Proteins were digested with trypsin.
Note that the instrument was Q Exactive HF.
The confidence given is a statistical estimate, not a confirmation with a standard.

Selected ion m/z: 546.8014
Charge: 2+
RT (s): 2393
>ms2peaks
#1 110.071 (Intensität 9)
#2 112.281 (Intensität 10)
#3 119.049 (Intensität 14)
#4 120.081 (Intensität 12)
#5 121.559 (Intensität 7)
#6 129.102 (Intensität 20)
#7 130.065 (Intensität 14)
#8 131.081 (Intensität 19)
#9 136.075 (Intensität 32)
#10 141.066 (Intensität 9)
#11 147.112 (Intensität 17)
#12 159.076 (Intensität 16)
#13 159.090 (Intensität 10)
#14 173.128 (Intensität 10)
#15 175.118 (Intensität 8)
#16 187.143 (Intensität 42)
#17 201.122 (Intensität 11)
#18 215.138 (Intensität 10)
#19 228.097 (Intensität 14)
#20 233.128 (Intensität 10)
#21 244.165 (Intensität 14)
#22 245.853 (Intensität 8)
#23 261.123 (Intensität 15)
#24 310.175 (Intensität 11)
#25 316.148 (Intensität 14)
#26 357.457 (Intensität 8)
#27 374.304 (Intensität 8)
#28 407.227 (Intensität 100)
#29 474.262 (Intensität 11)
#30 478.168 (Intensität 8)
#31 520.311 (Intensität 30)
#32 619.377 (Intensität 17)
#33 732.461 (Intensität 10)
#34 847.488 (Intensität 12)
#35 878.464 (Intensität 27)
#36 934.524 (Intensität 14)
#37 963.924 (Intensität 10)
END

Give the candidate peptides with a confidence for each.
GTSDIVLPYK
How sure: very strong, 99%

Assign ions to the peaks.
147.112  y1
310.175  y2
407.227  y3
520.311  y4
619.377  y5
732.461  y6
847.488  y7
934.524  y8
159.076  b2
129.102  y1-H2O
141.066  b2-H2O
228.097  b3-H2O
131.081  a2
233.128  int. PY-CO
261.123  int. PY
316.148  int. SDI
136.075  imm Y

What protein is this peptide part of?
DELTA-actitoxin-Aeq1c (LOC116288142, A0A6P8H2W4, Actinia tenebrosa), residues 90 to 99.

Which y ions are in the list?
y1, y2, y3, y4, y5, y6, y7 and y8.

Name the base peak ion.
At m/z 407.227 the ion is y3, which denotes the last 3 residues (PYK), charge 1+.

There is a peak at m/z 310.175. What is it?
m/z 310.175 corresponds to y2, i.e. the last 2 residues (YK), charge 1+.